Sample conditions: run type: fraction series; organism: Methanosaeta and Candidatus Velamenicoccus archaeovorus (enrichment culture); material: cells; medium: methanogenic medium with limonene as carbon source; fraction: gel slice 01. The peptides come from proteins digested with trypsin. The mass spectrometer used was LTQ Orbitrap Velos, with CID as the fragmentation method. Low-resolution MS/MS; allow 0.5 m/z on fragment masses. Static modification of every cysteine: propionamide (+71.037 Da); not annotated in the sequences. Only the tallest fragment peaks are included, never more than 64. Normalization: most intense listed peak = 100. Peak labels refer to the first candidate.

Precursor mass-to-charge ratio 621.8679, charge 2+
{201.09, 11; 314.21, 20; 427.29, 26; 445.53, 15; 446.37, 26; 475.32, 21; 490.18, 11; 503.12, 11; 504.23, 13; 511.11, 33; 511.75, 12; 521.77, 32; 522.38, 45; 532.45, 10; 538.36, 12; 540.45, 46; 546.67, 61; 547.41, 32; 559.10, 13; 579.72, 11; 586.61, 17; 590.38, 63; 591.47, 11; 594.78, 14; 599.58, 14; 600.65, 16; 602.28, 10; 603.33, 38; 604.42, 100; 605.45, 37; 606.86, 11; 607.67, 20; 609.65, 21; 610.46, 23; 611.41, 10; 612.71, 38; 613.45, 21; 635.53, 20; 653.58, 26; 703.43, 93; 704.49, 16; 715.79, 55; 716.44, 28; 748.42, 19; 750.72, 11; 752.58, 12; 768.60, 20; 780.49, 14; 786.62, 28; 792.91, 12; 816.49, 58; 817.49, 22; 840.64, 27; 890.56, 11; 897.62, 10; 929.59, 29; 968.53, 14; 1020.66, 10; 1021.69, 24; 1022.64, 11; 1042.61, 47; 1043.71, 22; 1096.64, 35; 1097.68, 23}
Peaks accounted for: [(475.32, "y4"), (590.38, "y5"), (703.43, "y6"), (816.49, "y7"), (929.59, "y8"), (1042.61, "y9"), (521.77, "y9 2+"), (201.09, "b2"), (314.21, "b3"), (427.29, "b4"), (540.45, "b5"), (653.58, "b6"), (768.60, "b7"), (897.62, "b8"), (968.53, "b9"), (1096.64, "b10"), (635.53, "b6-H2O"), (612.71, "prec-H2O 2+"), (591.47, "y5 13C"), (704.49, "y6 13C"), (817.49, "y7 13C"), (1043.71, "y9 13C"), (1097.68, "b10 13C")]
Candidates, best first:
1. TVILLIDEAQK	near certain, 99%
Mods: none
Calculated monoisotopic mass: 1241.7231 Da
Mass error: -1.5 ppm
Intensity explained: 43%
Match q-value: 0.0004
Neutral mass: 1241.721 Da
Residues whose order the peaks leave open: T1-V2